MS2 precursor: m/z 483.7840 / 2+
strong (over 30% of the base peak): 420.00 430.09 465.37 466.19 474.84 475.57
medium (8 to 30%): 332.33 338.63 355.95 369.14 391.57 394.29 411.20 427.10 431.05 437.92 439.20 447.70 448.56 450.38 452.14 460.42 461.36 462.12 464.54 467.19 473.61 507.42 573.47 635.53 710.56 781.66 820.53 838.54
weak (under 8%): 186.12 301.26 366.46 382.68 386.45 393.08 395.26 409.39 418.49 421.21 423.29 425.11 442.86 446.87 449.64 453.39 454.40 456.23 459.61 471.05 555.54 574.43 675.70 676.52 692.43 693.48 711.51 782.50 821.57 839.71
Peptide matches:
1) [Carbamidomethyl]-AGAHLKGGAK, 0.80
Fragment ions:
  474.84 p-H2O++
  420.00 y9++
  460.42 y5+
  838.54 y9+
  710.56 y7+
  820.53 b9+
  391.57 y8++
  394.29 b4+
  332.33 y4+
  573.47 y6+
  355.95 y7++
  507.42 b5+
  781.66 y8+
  635.53 b6+
  711.51 y7+ M+1
  839.71 y9+ M+1
  186.12 b2+
  574.43 y6+ M+1
  782.50 y8+ M+1

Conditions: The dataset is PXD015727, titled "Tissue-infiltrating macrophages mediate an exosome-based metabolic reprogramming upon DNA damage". The sample analysed here came from Mus musculus. Recorded for this sample: run type: fraction series; material: bone marrow-derived macrophage conditioned medium; medium: serum-free medium; time: 24 hours culture; extract: SDS-PAGE gel slices, in-gel trypsin digest. Peptides were generated by digestion with trypsin. Spectrometer: LTQ Orbitrap. Fragments were measured at unit resolution, so match them within 0.5 m/z.